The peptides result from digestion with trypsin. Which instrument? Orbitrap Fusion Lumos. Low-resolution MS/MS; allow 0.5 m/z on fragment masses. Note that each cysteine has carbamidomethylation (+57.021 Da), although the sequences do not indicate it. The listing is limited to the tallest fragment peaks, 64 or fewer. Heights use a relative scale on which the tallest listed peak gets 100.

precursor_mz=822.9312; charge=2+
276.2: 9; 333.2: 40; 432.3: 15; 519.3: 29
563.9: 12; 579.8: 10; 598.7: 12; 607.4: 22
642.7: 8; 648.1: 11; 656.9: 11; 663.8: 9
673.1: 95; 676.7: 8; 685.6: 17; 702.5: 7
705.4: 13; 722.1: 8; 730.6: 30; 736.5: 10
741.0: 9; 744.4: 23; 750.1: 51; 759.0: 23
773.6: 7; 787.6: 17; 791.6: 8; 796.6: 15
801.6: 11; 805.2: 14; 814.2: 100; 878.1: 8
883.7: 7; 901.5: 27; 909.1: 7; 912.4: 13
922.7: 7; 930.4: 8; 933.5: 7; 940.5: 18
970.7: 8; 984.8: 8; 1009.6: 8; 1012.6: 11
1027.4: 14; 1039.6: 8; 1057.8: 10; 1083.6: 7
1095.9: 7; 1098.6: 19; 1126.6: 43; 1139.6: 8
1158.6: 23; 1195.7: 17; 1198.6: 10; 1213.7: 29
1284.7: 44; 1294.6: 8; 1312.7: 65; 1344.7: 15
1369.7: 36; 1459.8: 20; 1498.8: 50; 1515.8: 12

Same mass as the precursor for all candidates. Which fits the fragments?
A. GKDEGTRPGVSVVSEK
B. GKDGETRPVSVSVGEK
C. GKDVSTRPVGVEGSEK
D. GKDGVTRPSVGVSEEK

Choice B (GKDGETRPVSVSVGEK). Ion types: b and y; matched: 15 for A, 26 for B, 17 for C and 10 for D.

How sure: secure, 99%
Fragment assignments:
814.2  parent-H2O++
673.1  y13++
1312.7  b13
750.1  b15++
1498.8  b15
1284.7  a13
1126.6  b11
333.2  y3
1369.7  b14
730.6  y14++
1213.7  b12
519.3  y5
901.5  y9
744.4  b7
1158.6  y11
607.4  b12++
1459.8  y14
1098.6  a11
940.5  b9
1195.7  b12-H2O
685.6  b14++
432.3  y4
1344.7  y13
1027.4  b10
705.4  y7
563.9  b11++
656.9  b13++
1057.8  y10
579.8  y11++
276.2  y2
1009.6  b10-H2O
1039.6  y10-H2O
1294.6  b13-H2O